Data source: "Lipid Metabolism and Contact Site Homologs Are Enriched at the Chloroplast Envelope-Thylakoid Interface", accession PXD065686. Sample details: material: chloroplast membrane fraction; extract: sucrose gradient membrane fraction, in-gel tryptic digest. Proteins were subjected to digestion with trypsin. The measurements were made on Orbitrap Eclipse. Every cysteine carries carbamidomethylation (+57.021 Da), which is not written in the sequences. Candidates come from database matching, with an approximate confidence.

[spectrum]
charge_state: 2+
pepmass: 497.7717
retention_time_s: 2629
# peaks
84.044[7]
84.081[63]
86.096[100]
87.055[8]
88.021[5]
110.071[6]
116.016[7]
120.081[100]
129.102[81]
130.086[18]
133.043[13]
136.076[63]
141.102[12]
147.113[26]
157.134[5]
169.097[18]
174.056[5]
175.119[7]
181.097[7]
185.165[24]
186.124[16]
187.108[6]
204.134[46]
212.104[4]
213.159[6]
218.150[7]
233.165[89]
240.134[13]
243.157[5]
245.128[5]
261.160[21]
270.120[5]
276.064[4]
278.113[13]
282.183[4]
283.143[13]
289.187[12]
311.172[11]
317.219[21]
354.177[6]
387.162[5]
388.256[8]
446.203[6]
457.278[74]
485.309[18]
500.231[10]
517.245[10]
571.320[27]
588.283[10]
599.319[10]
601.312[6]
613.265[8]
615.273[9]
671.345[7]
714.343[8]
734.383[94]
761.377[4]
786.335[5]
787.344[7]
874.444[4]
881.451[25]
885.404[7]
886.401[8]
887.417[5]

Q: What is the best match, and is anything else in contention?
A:
1) LFYNPAAAK: 99%

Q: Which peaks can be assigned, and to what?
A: {"84.081": "imm(K-NH3)", "86.096": "imm(L/I)", "87.055": "imm(N)", "120.081": "imm(F)", "129.102": "y1-H2O", "130.086": "y1-NH3", "136.076": "imm(Y)", "141.102": "int. PA-CO", "147.113": "y1", "169.097": "int. PA", "212.104": "int. NP", "218.150": "y2", "233.165": "a2", "240.134": "int. PAA", "261.160": "b2", "278.113": "int. YN", "283.143": "int. NPA", "289.187": "y3", "311.172": "int. PAAA", "354.177": "int. NPAA", "446.203": "int. YNPA", "457.278": "y5", "571.320": "y6", "734.383": "y7", "881.451": "y8"}